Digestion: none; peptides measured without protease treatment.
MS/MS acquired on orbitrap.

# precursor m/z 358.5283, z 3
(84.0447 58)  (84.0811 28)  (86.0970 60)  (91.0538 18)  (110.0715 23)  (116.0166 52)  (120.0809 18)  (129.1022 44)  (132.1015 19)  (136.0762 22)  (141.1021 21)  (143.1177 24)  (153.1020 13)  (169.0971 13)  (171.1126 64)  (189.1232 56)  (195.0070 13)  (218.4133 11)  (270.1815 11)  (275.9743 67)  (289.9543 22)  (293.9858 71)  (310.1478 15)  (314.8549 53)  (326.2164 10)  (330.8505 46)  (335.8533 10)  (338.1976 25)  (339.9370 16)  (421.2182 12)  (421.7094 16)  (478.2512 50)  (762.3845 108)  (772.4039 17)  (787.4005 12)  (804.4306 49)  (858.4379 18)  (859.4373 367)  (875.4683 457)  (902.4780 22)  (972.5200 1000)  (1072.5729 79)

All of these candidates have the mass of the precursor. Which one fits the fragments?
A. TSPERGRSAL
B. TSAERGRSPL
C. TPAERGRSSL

Candidate C. Matched b and y ions by option: 2 for A, 2 for B and 5 for C.

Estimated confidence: 99%
Interpreted peaks: 132.1015 -> y1, 338.1976 -> y6++, 804.4306 -> y7, 875.4683 -> y8, 972.5200 -> y9, 787.4005 -> y7-NH3, 858.4379 -> y8-NH3, 478.2512 -> y9-NH3++, 171.1126 -> a2, 141.1021 -> int PA-CO, 169.0971 -> int PA, 84.0447 -> imm. E-H2O, 86.0970 -> imm. L/I